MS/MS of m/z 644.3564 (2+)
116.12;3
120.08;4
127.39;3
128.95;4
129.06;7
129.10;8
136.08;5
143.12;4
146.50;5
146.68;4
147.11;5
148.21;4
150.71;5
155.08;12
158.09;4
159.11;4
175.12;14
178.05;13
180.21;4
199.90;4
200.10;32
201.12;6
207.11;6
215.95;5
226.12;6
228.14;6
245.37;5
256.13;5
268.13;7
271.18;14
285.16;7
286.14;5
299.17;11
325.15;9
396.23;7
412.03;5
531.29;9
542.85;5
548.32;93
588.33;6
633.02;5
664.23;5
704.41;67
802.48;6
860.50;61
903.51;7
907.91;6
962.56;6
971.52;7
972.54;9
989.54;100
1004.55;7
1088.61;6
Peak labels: 129.06 [b(2)], 136.08 [imm Y], 158.09 [y(1)-NH3], 175.12 [y(1)], 200.10 [b(3)], 228.14 [int. GAV], 268.13 [int. EK(+27.99)-H2O], 271.18 [a(4)], 286.14 [int. EK(+27.99)], 299.17 [b(4)], 531.29 [y(4)-NH3], 548.32 [y(4)], 704.41 [y(6)], 860.50 [y(7)], 971.52 [y(8)-H2O], 989.54 [y(8)], 1088.61 [y(9)]
Sequences that fit:
1. AGAVEK(+27.99)GVPLYR, probability 0.90
Mods: formylation on K6; Elemental formula: C58H94N16O17; Calculated mass: 1286.6983 Da; Intensity explained: 68%; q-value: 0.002; Protein: Alpha-enolase (ENO1, P06733)

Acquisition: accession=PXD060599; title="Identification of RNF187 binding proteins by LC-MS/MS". The sample is from Homo sapiens. The proteins were cleaved with trypsin. Mass spectrometer: Orbitrap Fusion Lumos. Processing: isotope clusters collapsed and converted to charge 1; other peaks left as measured.